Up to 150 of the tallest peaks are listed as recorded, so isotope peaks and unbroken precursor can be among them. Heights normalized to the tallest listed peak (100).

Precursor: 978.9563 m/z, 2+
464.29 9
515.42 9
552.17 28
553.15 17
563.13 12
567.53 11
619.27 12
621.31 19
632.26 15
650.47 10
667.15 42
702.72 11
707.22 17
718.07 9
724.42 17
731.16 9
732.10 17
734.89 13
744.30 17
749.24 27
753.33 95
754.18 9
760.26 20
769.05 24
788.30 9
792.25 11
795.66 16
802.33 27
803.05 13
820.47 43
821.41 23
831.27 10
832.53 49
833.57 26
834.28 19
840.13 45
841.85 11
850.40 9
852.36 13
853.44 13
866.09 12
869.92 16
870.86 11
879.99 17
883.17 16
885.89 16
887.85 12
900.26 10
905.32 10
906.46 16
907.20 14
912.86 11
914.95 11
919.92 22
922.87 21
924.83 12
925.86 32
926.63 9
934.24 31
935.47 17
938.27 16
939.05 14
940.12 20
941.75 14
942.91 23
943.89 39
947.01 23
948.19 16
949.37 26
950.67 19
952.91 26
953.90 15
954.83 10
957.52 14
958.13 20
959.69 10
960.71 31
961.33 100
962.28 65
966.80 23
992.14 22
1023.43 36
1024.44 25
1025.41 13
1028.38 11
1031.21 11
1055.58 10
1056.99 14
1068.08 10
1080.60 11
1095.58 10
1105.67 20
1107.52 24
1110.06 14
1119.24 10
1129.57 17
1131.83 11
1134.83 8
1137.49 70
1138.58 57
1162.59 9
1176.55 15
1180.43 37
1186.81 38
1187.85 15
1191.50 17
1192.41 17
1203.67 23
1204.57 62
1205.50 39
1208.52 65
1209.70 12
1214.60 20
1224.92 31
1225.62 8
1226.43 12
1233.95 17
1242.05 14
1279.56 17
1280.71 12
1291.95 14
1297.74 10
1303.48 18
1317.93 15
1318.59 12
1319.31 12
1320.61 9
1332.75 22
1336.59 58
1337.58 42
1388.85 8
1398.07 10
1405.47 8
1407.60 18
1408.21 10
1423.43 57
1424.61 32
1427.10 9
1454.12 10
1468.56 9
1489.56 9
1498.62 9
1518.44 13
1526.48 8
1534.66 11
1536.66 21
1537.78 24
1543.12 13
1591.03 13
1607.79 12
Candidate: DYAALSGAANGNVSNETFR
Confidence in the match: 99%
Next best: none close
Modifications: none; Calculated mass: 1955.8973 Da; Precursor error: +0.4 ppm; Share of listed intensity explained: 34%; Bonds covered: 13 of 18; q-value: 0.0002; Protein match: glycine--tRNA ligase (KP509_20G009400, A0A8T2SFW8); Protein positions: 59-77; Measured neutral mass: 1955.898 Da; Order not shown by the fragments: D1-Y2, G11-N12, S14-N15, T17-R19
Assignments: y4 = 552.17; b6 = 621.31; b8 = 749.24; y6 = 753.33; y6 isotope = 754.18; b9-H2O = 802.33; b9 = 820.47; b9 isotope = 821.41; y17++ = 840.13; y7 = 852.36; y8-NH3 = 949.37; y9 = 1023.43; y9 isotope = 1024.44; y10 = 1137.49; y10 isotope = 1138.58; y11-NH3 = 1191.50; b13 = 1204.57; b13 isotope = 1205.50; y11 = 1208.52; y11 isotope = 1209.70; y12 = 1279.56; y12 isotope = 1280.71; y13-H2O = 1318.59; y13 = 1336.59; y13 isotope = 1337.58; y14 = 1423.43; y14 isotope = 1424.61; b16 = 1534.66; y15 = 1536.66; y15 isotope = 1537.78; y16 = 1607.79

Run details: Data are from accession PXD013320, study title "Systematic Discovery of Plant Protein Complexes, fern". The origin of the sample is Ceratopteris richardii. Conditions of this sample: run type: fraction series; material: frond extract; extract: native extract, size exclusion chromatography. Proteins were cut into peptides with trypsin. MS/MS acquired on Orbitrap Fusion. MS2 resolution: low (0.5 m/z tolerance).